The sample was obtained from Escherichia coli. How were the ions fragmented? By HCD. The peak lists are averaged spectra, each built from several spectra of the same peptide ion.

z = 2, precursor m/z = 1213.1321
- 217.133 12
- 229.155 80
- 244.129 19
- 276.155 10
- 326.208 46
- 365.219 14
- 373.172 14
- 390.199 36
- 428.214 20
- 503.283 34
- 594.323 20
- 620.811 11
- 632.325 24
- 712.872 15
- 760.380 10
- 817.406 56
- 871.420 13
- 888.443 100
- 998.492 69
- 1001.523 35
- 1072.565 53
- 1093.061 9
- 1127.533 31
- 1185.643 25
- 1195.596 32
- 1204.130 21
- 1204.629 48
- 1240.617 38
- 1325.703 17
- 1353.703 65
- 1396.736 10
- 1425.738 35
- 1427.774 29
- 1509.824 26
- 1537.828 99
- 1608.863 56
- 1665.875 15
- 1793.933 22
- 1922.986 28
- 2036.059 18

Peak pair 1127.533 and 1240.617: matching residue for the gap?
Measured gap 113.084 versus residue mass 113.084: a match to leucine or isoleucine (L/I).

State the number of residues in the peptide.
22 amino acid residues.

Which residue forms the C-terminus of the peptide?
Lysine (K).

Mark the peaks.
276.155 (y2 +EK), 390.199 (y3 +N), 503.283 (y4 +L), 632.325 (y5 +E), 760.380 (y6 +Q), 817.406 (y7 +G), 888.443 (y8 +A), 1001.523 (y9 +I), 1072.565 (y10 +A), 1185.643 (y11 +I), 1427.774 (y13 +EI), 998.492 (b9), 1127.533 (b10 +E), 1240.617 (b11 +I), 620.811 (b11 2+), 1353.703 (b12 +I), 712.872 (b13 2+ +A), 1537.828 (b14 +I), 1608.863 (b15 +A), 1665.875 (b16 +G), 1793.933 (b17 +Q), 1922.986 (b18 +E), 2036.059 (b19 +L), 373.172 (y3-NH3), 871.420 (y8-NH3), 1325.703 (a12), 1509.824 (a14), 1204.130 (prec-H2O 2+), 1204.629 (prec-NH3 2+), 428.214 (internal GQEL)

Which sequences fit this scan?
LQAGERDLDEIIAIAGQELNEK
Est. probability: 99%